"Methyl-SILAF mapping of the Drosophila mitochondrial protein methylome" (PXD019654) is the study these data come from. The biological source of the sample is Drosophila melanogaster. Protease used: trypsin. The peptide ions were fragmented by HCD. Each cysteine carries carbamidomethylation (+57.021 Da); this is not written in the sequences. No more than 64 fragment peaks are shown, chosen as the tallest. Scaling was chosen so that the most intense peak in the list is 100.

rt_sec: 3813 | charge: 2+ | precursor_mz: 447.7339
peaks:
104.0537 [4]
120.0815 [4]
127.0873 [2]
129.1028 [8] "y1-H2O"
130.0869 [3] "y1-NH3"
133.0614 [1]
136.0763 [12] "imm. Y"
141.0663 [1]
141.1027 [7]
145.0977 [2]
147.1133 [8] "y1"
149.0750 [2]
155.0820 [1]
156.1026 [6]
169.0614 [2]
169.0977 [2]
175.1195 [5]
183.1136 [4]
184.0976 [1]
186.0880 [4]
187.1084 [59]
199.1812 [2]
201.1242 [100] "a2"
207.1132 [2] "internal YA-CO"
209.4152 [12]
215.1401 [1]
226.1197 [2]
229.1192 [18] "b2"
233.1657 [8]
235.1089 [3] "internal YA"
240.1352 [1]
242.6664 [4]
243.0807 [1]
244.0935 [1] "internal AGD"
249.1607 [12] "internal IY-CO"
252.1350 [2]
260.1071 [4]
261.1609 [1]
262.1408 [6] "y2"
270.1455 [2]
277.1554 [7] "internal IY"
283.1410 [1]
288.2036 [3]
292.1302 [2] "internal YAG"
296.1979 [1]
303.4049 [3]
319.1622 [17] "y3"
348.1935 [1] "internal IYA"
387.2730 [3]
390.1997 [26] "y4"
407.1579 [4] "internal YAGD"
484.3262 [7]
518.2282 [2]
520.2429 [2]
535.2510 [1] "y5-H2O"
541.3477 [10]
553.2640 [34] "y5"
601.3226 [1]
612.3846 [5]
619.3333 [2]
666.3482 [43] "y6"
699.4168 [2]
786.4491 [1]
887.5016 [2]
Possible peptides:
- DIIYAGDK - 99%
PTMs: none
Molecular formula: C40H63N9O14
Monoisotopic mass: 893.4494 Da
Precursor mass error: +4.2 ppm
Taxon: Drosophila melanogaster
Observed mass: 893.453 Da
Residues whose order the peaks leave open: D1-I2